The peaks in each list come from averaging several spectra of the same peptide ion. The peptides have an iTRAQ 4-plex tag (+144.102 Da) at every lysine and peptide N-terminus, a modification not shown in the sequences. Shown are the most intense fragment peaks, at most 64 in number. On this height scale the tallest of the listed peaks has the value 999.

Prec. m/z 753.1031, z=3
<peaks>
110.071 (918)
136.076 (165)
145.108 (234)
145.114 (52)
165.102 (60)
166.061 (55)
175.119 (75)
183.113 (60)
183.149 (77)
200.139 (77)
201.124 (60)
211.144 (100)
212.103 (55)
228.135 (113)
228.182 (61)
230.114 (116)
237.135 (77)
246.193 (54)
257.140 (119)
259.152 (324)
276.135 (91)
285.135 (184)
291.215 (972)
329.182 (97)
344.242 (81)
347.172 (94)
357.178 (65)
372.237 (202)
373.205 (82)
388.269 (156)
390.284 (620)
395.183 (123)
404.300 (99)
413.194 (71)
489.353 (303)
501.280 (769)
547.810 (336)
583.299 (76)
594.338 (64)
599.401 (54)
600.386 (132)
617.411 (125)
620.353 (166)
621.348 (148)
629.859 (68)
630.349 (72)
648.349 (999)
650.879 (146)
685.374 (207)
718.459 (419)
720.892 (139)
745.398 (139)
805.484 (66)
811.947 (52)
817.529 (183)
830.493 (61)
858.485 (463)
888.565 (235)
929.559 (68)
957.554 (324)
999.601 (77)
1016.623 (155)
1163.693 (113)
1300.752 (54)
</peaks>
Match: NIEFPLVHFQAVTQVVK
How sure: very high
PTMs: only the fixed ones
Bonds covered: 16 of 16
Order not fixed by the main ion series: none
Fragment annotation: [(648.349, "b4"), (291.215, "y1"), (110.071, "Imm-H"), (501.280, "b3"), (390.284, "y2"), (858.485, "b6"), (718.459, "y5"), (547.810, "b8^2+"), (957.554, "b7"), (259.152, "b1"), (489.353, "y3"), (888.565, "y7"), (145.108, "whole tag"), (685.374, "b10^2+"), (372.237, "b2"), (285.135, "int(HF)"), (817.529, "y6"), (620.353, "a4"), (1016.623, "y8"), (621.348, "b9^2+"), (650.879, "y10^2+"), (720.892, "b11^2+"), (745.398, "b5"), (600.386, "y4-NH3"), (617.411, "y4"), (257.140, "int(HF-CO)"), (230.114, "int(TQ)"), (228.135, "int(QV)"), (1163.693, "y9"), (211.144, "int(PL)"), (329.182, "int(VTQ)"), (347.172, "int(FQA)"), (276.135, "int(FQ)"), (344.242, "a2"), (200.139, "int(QV-CO)"), (183.149, "int(PL-CO)"), (999.601, "y8-NH3"), (237.135, "int(VH)"), (413.194, "int(HFQ)"), (929.559, "a7"), (805.484, "y13^2+"), (594.338, "int(PLVHF)"), (830.493, "a6"), (201.124, "int(VT)"), (183.113, "int(VT-H2O)"), (212.103, "int(TQ-H2O)"), (599.401, "y4-H2O"), (1300.752, "y10"), (811.947, "b13-H2O^2+")]

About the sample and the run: The sample derives from Plasmodium falciparum. MS/MS fragmentation: HCD.